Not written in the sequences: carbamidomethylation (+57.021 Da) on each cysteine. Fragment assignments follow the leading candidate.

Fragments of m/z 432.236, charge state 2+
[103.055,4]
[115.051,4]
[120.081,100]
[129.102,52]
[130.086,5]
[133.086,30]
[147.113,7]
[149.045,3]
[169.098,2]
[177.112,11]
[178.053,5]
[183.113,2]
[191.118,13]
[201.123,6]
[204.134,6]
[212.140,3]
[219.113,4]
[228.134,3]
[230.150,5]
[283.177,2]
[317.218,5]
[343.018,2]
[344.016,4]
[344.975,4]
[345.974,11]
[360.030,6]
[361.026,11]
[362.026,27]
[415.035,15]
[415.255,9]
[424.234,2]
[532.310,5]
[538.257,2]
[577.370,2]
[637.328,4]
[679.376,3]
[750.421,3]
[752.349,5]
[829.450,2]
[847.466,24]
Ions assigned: 120.081 [imm(F)], 129.102 [y1-H2O], 147.113 [y1], 317.218 [y3], 130.086 [y1-NH3], 115.051 [b2], 577.370 [y5]
Top hit: GGGDLFAVK
Confidence: 95%
PTMs: none
Formula: C39H62N10O12
Theoretical neutral mass: 862.4549 Da
Intensity explained: 43%
Cleavages seen: 4 of 8
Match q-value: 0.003
Order not shown by the fragments: G3-D4, L5-F6, A7-V8

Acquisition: Protein digestion was performed with trypsin. Analysis was carried out on Orbitrap Fusion. Note that fragments of known charge are reported as if singly charged.